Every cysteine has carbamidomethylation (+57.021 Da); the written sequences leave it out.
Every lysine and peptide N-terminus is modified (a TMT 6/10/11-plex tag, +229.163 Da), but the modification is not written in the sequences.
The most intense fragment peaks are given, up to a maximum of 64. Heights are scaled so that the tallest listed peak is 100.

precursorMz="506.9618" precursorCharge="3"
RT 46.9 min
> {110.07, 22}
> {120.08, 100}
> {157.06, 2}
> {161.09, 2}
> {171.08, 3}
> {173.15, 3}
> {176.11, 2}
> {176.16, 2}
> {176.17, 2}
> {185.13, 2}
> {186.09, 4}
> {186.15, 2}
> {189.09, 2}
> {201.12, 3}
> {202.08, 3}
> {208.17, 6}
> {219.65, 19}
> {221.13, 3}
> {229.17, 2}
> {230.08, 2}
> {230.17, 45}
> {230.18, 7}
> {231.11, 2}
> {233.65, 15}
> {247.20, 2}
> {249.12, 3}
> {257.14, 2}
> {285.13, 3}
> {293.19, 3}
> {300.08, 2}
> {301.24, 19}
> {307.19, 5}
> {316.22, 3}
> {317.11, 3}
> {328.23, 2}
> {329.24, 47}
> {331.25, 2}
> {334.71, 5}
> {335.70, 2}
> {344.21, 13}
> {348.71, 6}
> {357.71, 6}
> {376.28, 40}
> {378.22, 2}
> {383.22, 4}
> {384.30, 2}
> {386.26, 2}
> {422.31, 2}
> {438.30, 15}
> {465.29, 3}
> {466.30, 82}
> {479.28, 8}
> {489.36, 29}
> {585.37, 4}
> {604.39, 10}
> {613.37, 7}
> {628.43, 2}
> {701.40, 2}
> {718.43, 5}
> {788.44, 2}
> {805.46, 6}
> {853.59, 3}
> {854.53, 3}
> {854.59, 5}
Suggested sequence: VHFTSNDLK (0.99)
Precursor error: +1.8 ppm
Explained intensity: 80%
Bond coverage: 8 of 8
From protein: Coxsackievirus and adenovirus receptor (CXADR, P78310)
Species: Homo sapiens
Observed mass: 1517.864 Da
Interpreted peaks:
- imm(H), 110.07
- imm(F), 120.08
- internal TS-CO, 161.09
- internal TS-H2O, 171.08
- internal TS, 189.09
- internal SN, 202.08
- internal FT-CO, 221.13
- internal ND, 230.08
- intact tag, 230.17
- internal FT-H2O, 231.11
- b2++, 233.65
- internal FT, 249.12
- internal HF-CO, 257.14
- internal HF, 285.13
- a1, 301.24
- b3++, 307.19
- internal SND, 317.11
- b1, 329.24
- b4-H2O++, 348.71
- b4++, 357.71
- y1, 376.28
- a2, 438.30
- b2, 466.30
- y2, 489.36
- a3, 585.37
- y3, 604.39
- b3, 613.37
- y4-NH3, 701.40
- y4, 718.43
- y5-NH3, 788.44
- y5, 805.46

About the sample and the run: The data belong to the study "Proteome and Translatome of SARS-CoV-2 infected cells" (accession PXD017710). This one is from Homo sapiens. The sample: run type: fraction series; material: cells; fraction: 7. Digestion enzyme: trypsin. Acquisition details: instrument Q Exactive HF, fragmentation HCD.